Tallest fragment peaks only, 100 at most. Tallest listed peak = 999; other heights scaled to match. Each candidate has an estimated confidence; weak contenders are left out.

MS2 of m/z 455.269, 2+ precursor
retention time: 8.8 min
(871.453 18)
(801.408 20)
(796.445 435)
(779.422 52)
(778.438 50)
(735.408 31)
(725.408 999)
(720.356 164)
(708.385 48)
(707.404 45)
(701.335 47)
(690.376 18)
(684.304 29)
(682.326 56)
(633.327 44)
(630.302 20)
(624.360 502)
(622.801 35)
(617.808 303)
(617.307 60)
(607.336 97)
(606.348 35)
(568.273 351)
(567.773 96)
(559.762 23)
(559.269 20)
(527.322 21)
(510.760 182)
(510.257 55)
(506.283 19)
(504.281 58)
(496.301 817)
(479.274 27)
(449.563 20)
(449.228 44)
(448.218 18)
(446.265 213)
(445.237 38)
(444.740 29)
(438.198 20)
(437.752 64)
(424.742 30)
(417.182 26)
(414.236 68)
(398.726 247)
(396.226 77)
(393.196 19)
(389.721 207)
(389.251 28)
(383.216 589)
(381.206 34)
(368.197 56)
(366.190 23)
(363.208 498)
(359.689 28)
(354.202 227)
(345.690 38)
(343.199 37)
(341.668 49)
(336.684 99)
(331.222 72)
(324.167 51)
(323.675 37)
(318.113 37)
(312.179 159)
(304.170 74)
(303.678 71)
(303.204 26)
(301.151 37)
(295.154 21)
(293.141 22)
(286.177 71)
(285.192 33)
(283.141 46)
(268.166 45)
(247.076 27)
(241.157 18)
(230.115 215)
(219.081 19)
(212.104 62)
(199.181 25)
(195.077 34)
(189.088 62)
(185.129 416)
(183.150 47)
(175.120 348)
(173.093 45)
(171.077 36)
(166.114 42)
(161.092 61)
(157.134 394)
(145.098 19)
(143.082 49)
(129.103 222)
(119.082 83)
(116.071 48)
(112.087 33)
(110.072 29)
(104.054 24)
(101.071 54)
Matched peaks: 101.07 is immonium Q; 110.07 is immonium H; 112.09 is immonium R-NH3; 145.10 is internal AT-CO; 157.13 is a2; 173.09 is internal AT; 175.12 is y1; 185.13 is b2; 212.10 is internal TQ-H2O; 230.12 is internal TQ; 268.17 is b3-H2O; 283.14 is internal ATQ-H2O; 286.18 is b3; 295.15 is y2-NH3; 301.15 is internal ATQ; 304.17 is y5-NH3^2; 312.18 is y2; 343.20 is internal TQI; 354.20 is y6-H2O^2; 363.21 is y6^2; 366.19 is y3-NH3; 383.22 is y3; 389.72 is y7-H2O^2; 396.23 is b4-H2O; 398.73 is y7^2; 414.24 is b4; 446.27 is precursor-H2O^2; 479.27 is y4-NH3; 496.30 is y4; 527.32 is b5; 607.34 is y5-NH3; 624.36 is y5; 707.40 is y6-H2O; 708.39 is y6-NH3; 725.41 is y6; 778.44 is y7-H2O; 779.42 is y7-NH3; 796.45 is y7
ID: LATQIAHR
Est. probability: 0.99
Other possibilities: n/a
Mods: none | Elemental formula: C39H68N14O11 | Calculated mass: 908.5192 Da | Share of listed intensity explained: 68% | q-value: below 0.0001 | From protein: Large ribosomal subunit protein uL13 (rplM, Q728T4) | Neutral mass: 908.523 Da | Residues the ladder does not order: none

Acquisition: The study's record names Nitratidesulfovibrio vulgaris str. Hildenborough and Methanococcus maripaludis S2. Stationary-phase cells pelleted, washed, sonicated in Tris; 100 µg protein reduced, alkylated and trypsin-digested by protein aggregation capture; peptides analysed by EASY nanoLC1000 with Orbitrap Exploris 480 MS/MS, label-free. The digesting enzyme was trypsin. Instrument: Orbitrap Exploris 480 (fragmentation by HCD).